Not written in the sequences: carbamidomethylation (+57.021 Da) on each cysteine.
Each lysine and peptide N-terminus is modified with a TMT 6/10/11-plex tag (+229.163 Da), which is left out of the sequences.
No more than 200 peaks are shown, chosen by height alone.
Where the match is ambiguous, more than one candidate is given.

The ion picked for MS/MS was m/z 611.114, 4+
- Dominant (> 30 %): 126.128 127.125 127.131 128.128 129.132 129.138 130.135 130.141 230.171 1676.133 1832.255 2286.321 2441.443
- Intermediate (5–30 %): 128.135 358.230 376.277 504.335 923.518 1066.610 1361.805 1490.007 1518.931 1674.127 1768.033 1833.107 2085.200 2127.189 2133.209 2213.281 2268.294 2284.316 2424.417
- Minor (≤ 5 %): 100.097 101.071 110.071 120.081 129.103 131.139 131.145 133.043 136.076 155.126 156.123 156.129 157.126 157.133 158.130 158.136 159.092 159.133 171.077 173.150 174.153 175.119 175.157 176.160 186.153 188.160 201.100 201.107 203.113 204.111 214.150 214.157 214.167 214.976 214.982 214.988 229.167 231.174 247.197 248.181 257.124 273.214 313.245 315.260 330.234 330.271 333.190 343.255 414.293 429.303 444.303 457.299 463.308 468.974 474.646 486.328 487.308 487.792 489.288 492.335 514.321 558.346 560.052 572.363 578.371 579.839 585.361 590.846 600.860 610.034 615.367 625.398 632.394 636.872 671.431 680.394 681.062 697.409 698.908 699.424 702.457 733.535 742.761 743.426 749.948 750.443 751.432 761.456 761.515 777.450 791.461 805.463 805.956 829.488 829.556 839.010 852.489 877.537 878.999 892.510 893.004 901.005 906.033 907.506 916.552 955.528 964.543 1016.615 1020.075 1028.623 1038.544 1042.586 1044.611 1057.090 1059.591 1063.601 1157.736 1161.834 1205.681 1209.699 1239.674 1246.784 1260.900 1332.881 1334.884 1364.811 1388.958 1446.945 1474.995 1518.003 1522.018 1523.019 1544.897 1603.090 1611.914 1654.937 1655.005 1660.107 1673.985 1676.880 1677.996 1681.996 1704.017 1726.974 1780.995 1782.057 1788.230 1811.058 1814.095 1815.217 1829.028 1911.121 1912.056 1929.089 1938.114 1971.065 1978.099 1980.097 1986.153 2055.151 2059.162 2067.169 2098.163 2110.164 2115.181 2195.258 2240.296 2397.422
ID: QVTMKKDYQQQK (prob. 90%)
Monoisotopic mass: 2440.4283 Da | Intensity explained: 56% | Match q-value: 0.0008 | Neutral mass: 2440.427 Da | Order not fixed by the main ion series: M4-K6
Peak labels: 129.132 -> tag reporter, 2441.443 -> p, 127.131 -> tag reporter, 127.125 -> tag reporter, 128.128 -> tag reporter, 130.141 -> tag reporter, 126.128 -> tag reporter, 130.135 -> tag reporter, 230.171 -> intact tag, 129.138 -> tag reporter, 128.135 -> tag reporter, 1518.931 -> b7, 376.277 -> y1, 358.230 -> b1, 923.518 -> y5, 504.335 -> y2, 632.394 -> y3, 231.174 -> intact tag+i, 457.299 -> b2, 330.234 -> a1, 1938.114 -> b10, 131.145 -> tag reporter, 131.139 -> tag reporter, 702.457 -> b6^2, 615.367 -> y3-NH3, 1038.544 -> y6, 558.346 -> b3, 487.308 -> y2-NH3, 429.303 -> a2, 1681.996 -> b8, 136.076 -> Imm-Y, 101.071 -> Imm-Q, 743.426 -> y4-NH3, 486.328 -> y2-H2O

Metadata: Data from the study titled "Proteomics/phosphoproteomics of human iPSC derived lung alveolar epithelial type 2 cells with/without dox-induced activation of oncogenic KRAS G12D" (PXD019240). Biological source: Homo sapiens. Recorded for this sample: strain: iPSC line with NKX2-1 GFP and SFTPC tdTomato reporters; material: iPSC-derived alveolar epithelial type 2 cells; genotype: doxycycline-inducible KRAS G12D in AAVS1; extract: whole proteome; tmt mix: doxycycline vs vehicle. Proteolysis was carried out with trypsin. The data come from Q Exactive HF-X. Fragment m/z values are singly charged equivalents where a charge could be assigned, and as recorded otherwise.